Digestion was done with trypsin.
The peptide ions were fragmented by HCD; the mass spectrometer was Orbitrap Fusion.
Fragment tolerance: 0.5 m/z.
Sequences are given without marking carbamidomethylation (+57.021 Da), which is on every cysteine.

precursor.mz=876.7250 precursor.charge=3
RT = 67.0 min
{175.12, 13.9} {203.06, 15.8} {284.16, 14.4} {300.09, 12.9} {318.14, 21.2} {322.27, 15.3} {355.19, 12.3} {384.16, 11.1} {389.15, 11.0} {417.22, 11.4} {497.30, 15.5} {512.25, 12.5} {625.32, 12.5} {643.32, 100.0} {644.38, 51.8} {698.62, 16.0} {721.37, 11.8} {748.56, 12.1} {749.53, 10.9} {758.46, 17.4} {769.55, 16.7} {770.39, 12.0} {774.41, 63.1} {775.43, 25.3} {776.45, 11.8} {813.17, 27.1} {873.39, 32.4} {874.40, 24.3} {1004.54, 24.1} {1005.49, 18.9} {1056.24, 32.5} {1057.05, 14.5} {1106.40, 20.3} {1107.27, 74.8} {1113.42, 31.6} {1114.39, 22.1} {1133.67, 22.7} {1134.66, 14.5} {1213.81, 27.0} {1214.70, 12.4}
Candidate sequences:
- TTDVTGNCELPEGVEMVMPGDNIK with a sodium ion in place of a proton (+21.982 Da) (unlocalised)	tentative
Measured neutral mass: 2627.153 Da
Marked peaks: y6 = 643.32 | y6^2 = 322.27 | y7 = 774.41 | y8 = 873.39 | y9 = 1004.54 | y10 = 1133.67 | y14^2 = 758.46 | y19^2 = 1056.24 | y20^2 = 1106.40 | y22^2 = 1213.81 | b2 = 203.06 | b3 = 318.14 | b4 = 417.22 | b10 = 1113.42 | b14^2 = 748.56 | b15^2 = 813.17 | y6-H2O = 625.32 | b3-H2O = 300.09 | a2 = 175.12 | a4 = 389.15 | y6 isotope = 644.38 | y7 isotope = 775.43 | y9 isotope = 1005.49 | b10 isotope = 1114.39 | y10 isotope = 1134.66